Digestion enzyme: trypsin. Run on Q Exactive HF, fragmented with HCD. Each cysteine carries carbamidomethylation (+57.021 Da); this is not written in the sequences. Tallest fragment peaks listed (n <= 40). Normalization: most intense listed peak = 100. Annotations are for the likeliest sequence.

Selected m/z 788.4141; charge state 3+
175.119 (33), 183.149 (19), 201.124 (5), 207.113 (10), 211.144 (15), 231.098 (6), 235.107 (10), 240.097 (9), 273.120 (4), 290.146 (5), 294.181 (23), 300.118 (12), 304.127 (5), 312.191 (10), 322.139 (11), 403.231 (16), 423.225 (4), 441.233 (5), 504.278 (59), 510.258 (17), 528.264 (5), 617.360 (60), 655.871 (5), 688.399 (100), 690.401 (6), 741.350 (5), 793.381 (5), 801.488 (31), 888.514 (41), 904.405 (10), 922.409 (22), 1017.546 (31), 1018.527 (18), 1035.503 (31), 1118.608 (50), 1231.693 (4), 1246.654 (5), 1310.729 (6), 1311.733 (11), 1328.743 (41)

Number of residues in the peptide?
21 residues.

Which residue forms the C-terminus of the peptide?
It is arginine (R).

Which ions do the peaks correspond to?
- y6, 688.399
- y5, 617.360
- y4, 504.278
- y10, 1118.608
- y12, 1328.743
- y8, 888.514
- y1, 175.119
- y9, 1017.546
- y7, 801.488
- b9, 1035.503
- internal PLT-H2O, 294.181
- b8, 922.409
- internal LP-CO, 183.149
- y3, 403.231
- internal LP, 211.144
- b3, 322.139
- y12-NH3, 1311.733
- b8-H2O, 904.405
- internal PLT, 312.191
- internal TE, 231.098
- y12-H2O, 1310.729
- y2, 290.146
- internal PLTES, 528.264
- y12-H2O(2+), 655.871
- internal PLTE, 441.233
- internal SL, 201.124
- b7, 793.381
- b3-H2O, 304.127
- y2-NH3, 273.120
- y11, 1231.693

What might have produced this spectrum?
YSALTEQELPLTESLALTIDR
Confidence: 99%

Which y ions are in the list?
y1, y2, y3, y4, y5, y6, y7, y8, y9, y10, y11 and y12.